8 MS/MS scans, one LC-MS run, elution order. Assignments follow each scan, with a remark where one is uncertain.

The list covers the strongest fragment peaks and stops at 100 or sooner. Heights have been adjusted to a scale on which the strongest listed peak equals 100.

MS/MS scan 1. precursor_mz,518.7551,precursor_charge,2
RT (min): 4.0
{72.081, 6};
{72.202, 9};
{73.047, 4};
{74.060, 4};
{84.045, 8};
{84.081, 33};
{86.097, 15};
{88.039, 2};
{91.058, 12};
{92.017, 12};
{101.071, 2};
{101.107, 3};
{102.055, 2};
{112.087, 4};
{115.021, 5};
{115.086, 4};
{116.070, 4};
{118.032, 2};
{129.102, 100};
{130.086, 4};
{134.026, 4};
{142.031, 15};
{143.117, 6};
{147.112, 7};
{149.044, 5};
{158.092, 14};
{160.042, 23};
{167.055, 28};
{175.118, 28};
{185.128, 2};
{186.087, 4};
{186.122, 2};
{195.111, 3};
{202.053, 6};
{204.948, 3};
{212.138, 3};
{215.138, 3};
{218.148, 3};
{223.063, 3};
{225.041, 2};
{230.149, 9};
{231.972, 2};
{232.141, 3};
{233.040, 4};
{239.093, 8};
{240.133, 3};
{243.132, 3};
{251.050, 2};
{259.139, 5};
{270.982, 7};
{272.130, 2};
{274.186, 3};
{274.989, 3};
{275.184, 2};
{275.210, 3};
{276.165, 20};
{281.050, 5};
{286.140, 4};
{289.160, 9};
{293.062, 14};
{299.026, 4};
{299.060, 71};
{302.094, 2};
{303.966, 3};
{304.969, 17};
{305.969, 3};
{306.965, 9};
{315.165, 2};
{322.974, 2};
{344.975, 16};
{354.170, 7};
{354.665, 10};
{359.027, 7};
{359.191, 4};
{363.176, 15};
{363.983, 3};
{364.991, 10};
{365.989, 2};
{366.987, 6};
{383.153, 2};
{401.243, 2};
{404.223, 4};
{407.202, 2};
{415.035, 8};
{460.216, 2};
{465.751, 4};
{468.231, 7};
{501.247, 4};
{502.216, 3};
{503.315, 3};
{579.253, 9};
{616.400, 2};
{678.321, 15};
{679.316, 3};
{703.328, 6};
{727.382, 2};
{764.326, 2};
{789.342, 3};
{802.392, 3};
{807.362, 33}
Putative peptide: TKEVD[Carbamidomethyl]TMR [tentative, 60%]; else TKEVDTM[Carbamidomethyl]R [speculative, 15%]
Localization is not certain.
What each peak is, assuming the first:
- 807.362: y6
- 84.081: imm K-NH3
- 175.118: y1
- 678.321: y5
- 158.092: y1-NH3
- 230.149: b2
- 579.253: y4
- 84.045: imm E-H2O
- 468.231: y7(2+)
- 72.081: imm V
- 74.060: a1
- 112.087: imm R-NH3
- 359.191: b3
- 212.138: b2-H2O
- 101.107: imm K
- 407.202: y3
- 102.055: imm E

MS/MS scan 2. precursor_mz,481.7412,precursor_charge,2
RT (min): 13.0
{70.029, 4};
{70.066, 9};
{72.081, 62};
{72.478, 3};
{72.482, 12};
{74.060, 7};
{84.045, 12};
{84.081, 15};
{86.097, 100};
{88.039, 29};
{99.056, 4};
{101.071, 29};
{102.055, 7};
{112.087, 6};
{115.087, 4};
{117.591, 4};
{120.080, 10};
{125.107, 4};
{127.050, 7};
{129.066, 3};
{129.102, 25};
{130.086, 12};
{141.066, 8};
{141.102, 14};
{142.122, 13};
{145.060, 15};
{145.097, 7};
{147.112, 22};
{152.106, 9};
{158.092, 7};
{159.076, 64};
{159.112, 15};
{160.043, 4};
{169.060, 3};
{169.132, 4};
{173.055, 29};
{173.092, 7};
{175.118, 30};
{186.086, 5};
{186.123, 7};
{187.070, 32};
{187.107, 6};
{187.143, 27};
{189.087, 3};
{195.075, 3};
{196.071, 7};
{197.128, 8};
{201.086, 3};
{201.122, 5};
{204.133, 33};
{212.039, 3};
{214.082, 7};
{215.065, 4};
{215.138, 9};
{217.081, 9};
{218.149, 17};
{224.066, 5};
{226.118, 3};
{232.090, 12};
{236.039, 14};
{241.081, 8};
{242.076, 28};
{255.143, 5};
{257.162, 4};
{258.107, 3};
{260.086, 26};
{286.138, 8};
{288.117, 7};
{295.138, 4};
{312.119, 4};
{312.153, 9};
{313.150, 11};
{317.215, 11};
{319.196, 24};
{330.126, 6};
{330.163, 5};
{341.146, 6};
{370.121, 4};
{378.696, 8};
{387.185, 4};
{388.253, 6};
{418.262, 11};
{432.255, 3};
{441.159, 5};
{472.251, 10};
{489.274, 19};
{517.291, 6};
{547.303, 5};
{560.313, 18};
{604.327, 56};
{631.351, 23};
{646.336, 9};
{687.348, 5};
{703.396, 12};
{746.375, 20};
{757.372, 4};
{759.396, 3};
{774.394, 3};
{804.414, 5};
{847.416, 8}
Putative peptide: DAQEEAIGK with an M+2 precursor [good, 90%]
What each peak is:
- 86.097: imm L/I
- 159.076: a2
- 204.133: y2
- 187.070: b2
- 88.039: a1
- 101.071: imm Q
- 129.102: y1-H2O
- 147.112: y1
- 84.081: imm K-NH3
- 130.086: y1-NH3
- 84.045: imm E-H2O
- 317.215: y3
- 646.336: y6
- 378.696: y7-H2O(2+)
- 186.123: y2-H2O
- 102.055: imm E
- 187.107: y2-NH3
- 330.126: internal EEA
- 388.253: y4
- 517.291: y5
- 757.372: y7-NH3
- 312.119: internal EEA-H2O
- 169.060: b2-H2O
- 774.394: y7

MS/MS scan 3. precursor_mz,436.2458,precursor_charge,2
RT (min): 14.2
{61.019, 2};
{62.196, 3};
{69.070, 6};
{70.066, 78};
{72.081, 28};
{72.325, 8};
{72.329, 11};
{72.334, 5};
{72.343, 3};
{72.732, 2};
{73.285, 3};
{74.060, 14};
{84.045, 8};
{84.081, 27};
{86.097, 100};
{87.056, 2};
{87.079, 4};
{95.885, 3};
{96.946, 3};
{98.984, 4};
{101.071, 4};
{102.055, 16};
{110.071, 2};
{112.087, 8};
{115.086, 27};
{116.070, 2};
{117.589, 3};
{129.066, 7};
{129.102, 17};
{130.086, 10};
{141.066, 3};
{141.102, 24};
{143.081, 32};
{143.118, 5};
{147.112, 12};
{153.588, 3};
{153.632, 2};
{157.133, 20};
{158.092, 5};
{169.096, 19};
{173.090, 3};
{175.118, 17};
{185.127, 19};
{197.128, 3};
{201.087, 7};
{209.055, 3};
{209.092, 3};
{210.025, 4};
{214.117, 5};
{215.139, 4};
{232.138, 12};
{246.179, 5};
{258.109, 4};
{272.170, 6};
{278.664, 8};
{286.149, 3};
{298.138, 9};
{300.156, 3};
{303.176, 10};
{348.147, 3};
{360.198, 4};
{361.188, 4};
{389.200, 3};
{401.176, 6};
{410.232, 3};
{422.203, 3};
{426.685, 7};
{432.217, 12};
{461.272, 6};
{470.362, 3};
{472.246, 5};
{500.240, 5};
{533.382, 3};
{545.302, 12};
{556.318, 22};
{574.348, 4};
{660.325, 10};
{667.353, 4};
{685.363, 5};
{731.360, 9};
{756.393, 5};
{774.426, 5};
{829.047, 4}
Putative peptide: PAEIGSAVK [fair, 70%]
What each peak is:
- 86.097: imm L/I
- 70.066: imm P
- 72.081: imm V
- 84.081: imm K-NH3
- 141.102: a2
- 169.096: b2
- 129.102: y1-H2O
- 102.055: imm E
- 147.112: y1
- 130.086: y1-NH3
- 298.138: b3
- 84.045: imm E-H2O
- 461.272: y5
- 774.426: y8
- 246.179: y2
- 574.348: y6
- 300.156: internal EIG

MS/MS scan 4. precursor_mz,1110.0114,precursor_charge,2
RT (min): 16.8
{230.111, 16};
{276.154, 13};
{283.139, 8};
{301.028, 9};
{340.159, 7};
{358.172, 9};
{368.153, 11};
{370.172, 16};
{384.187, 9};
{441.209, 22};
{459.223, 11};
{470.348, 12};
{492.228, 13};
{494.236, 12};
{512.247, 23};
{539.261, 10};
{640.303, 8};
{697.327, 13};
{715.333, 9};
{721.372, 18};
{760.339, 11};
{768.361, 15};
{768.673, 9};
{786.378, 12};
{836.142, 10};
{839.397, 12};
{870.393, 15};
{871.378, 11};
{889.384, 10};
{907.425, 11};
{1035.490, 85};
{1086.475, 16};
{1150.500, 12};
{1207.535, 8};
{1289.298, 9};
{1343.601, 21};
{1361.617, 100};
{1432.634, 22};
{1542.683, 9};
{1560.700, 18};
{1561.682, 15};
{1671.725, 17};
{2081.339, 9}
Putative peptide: AASATGAQGAAPGGN[Deamidated]GAGETKTDEK with an M+1 precursor [good, 90%]
What each peak is:
- 1361.617: y14
- 1035.490: y10
- 512.247: b7-H2O
- 441.209: b6-H2O
- 1432.634: y15
- 1343.601: y14-H2O
- 1560.700: y17
- 721.372: y6
- 1671.725: y18-NH3
- 230.111: b3
- 768.361: b10-H2O
- 697.327: b9-H2O
- 276.154: y2
- 492.228: y4
- 1150.500: y11
- 839.397: b11-H2O
- 786.378: b10
- 907.425: y8
- 459.223: b6
- 384.187: b5-H2O
- 358.172: internal TGAQ
- 715.333: b9
- 1542.683: y17-H2O
- 640.303: b8-H2O
- 283.139: b4-H2O
- 1207.535: y12

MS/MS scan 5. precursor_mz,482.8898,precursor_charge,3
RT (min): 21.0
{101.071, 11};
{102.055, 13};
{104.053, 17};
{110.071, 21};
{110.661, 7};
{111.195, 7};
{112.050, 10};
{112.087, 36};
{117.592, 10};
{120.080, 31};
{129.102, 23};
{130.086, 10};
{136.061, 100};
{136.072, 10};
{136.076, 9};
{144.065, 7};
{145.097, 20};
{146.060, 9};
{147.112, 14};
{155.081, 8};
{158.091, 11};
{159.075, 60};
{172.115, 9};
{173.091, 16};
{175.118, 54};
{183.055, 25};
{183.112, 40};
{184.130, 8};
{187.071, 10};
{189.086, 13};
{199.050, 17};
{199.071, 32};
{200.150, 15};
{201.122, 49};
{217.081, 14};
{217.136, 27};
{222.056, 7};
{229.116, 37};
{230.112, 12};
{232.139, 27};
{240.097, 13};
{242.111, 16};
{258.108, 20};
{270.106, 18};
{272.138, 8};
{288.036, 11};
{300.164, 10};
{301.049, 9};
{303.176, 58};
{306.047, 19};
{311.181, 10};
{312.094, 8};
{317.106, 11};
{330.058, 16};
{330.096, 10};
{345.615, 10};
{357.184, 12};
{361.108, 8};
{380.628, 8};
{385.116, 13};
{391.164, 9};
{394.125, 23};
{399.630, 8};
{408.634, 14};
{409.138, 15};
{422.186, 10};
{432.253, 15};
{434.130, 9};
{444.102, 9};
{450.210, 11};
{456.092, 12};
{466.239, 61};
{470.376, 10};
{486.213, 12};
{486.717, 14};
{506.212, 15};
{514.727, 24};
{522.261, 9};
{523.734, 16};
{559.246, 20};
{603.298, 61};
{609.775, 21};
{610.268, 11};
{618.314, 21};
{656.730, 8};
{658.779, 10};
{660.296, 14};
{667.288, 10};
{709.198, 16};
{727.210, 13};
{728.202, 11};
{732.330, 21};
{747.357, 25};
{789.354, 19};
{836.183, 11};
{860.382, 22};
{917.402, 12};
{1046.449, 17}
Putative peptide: IDTAEQE[Carbamidomethyl]HYAGR [speculative, 35%]; else IDTAE[Carbamidomethyl]QEHYAGR [speculative, 35%]
Localization is not certain.
What each peak is, assuming the first:
- 603.298: y5
- 466.239: y4
- 303.176: y3
- 175.118: y1
- 201.122: a2
- 229.116: b2
- 112.087: imm R-NH3
- 232.139: y2
- 514.727: y8-H2O(2+)
- 110.071: imm H
- 609.775: y10(2+)
- 559.246: y9(2+)
- 789.354: y6
- 523.734: y8(2+)
- 102.055: imm E
- 450.210: y7-H2O(2+)
- 101.071: imm Q
- 158.091: y1-NH3
- 667.288: y11(2+)
- 658.779: y11-NH3(2+)
- 136.076: imm Y

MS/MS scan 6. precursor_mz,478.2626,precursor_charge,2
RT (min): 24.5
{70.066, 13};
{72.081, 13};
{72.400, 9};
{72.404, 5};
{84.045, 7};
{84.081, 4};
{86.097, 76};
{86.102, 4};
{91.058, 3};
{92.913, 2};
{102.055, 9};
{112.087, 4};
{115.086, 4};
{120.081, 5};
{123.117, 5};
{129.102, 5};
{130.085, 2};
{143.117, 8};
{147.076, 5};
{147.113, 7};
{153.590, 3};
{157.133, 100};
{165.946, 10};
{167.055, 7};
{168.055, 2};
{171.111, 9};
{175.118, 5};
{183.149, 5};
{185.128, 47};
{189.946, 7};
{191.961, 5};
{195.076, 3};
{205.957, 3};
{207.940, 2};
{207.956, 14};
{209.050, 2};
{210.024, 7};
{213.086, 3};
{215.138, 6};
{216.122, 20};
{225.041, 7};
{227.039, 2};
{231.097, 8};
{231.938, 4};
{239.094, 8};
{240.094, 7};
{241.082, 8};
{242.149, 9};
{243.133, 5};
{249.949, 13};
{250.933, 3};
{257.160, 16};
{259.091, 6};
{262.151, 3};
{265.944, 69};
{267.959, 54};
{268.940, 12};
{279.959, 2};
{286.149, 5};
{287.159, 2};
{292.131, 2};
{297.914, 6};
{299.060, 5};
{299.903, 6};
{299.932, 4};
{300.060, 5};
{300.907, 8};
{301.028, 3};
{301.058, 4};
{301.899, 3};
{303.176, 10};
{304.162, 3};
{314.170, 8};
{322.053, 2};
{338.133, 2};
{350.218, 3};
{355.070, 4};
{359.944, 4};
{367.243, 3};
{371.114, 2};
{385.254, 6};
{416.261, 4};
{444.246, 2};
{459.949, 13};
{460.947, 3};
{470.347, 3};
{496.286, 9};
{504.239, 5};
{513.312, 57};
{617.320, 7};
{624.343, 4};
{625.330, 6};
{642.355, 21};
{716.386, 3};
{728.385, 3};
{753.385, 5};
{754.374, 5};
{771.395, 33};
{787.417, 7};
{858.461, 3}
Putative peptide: ALEEPIRQ [firm, 99%]
What each peak is:
- 157.133: a2
- 86.097: imm L/I
- 513.312: y4
- 185.128: b2
- 771.395: y6
- 642.355: y5
- 257.160: y4(2+)
- 70.066: imm P
- 303.176: y2
- 496.286: y4-NH3
- 102.055: imm E
- 231.097: internal EE-CO
- 314.170: b3
- 241.082: internal EE-H2O
- 84.045: imm E-H2O
- 215.138: internal LE-CO
- 625.330: y5-NH3
- 259.091: internal EE
- 754.374: y6-NH3
- 147.076: y1
- 243.133: internal LE
- 753.385: y6-H2O
- 286.149: y2-NH3
- 416.261: y3
- 624.343: y5-H2O
- 112.087: imm R-NH3
- 367.243: internal PIR

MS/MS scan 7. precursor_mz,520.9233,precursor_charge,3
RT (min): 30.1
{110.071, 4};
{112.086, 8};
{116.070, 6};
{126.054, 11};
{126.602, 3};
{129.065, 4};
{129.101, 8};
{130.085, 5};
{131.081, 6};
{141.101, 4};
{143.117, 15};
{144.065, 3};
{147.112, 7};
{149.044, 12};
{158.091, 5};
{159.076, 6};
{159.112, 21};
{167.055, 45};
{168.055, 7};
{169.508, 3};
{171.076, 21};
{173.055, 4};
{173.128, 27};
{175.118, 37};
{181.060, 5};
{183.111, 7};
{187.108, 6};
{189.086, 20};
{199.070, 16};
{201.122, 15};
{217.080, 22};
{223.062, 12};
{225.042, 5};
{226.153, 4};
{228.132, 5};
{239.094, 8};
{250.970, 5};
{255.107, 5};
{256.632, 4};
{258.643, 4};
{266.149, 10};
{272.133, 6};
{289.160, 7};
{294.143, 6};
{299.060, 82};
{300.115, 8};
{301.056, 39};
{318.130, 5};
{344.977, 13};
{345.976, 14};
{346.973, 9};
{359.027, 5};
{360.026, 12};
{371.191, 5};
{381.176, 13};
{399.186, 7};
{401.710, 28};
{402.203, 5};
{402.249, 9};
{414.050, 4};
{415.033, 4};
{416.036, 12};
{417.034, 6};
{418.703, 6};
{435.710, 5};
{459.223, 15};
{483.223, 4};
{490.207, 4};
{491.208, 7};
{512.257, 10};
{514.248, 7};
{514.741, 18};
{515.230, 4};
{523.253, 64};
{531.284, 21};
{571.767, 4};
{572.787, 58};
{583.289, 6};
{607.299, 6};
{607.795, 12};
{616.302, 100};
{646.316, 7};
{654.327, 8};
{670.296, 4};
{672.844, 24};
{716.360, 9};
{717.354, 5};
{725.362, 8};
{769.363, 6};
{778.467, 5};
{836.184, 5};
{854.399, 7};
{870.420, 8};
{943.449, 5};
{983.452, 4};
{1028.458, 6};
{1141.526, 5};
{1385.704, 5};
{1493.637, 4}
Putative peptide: ESLSVQDRDEINR [firm, 99%]
What each peak is:
- 616.302: y10(2+)
- 523.253: y8(2+)
- 572.787: y9(2+)
- 175.118: y1
- 401.710: y6(2+)
- 173.128: internal SL-CO
- 672.844: y11(2+)
- 217.080: b2
- 159.112: internal SV-CO
- 531.284: y4
- 189.086: a2
- 514.741: y8-NH3(2+)
- 199.070: b2-H2O
- 459.223: y7(2+)
- 201.122: internal SL
- 607.795: y10-NH3(2+)
- 266.149: y4(2+)
- 716.360: y12(2+)
- 402.249: y3
- 112.086: imm R-NH3
- 514.248: y8-H2O(2+)
- 646.316: y5
- 289.160: y2
- 399.186: b4-H2O
- 183.111: internal SL-H2O
- 187.108: internal SV
- 272.133: y2-NH3
- 607.299: y10-H2O(2+)
- 158.091: y1-NH3
- 228.132: internal VQ

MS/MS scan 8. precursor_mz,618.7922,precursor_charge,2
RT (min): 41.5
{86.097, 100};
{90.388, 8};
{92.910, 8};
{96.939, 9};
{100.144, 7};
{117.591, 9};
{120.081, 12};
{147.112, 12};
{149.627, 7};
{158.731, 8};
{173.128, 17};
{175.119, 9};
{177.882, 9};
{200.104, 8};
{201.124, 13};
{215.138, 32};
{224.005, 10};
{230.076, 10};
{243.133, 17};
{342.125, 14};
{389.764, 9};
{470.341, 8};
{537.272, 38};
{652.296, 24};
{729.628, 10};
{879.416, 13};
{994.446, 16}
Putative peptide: IEDNLN[Deamidated]NFTR [good, 95%]
What each peak is:
- 86.097: imm L/I
- 537.272: y4
- 215.138: a2
- 652.296: y5
- 243.133: b2
- 994.446: y8
- 879.416: y7
- 120.081: imm F
- 230.076: internal DN
- 175.119: y1

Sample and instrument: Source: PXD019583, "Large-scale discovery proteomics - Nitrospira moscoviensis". The sample originates from Nitrospira moscoviensis. Sample conditions: run type: fraction series; strain: M-1; genome: NZ_CP011801.1; material: cells; medium: NOB mineral salts medium with nitrite; setting: membrane bioreactor, steady state; extract: soluble protein fraction, high pH reversed-phase fractionated; fraction: high pH fraction 1. The protease here was trypsin. Acquisition was done on Q Exactive.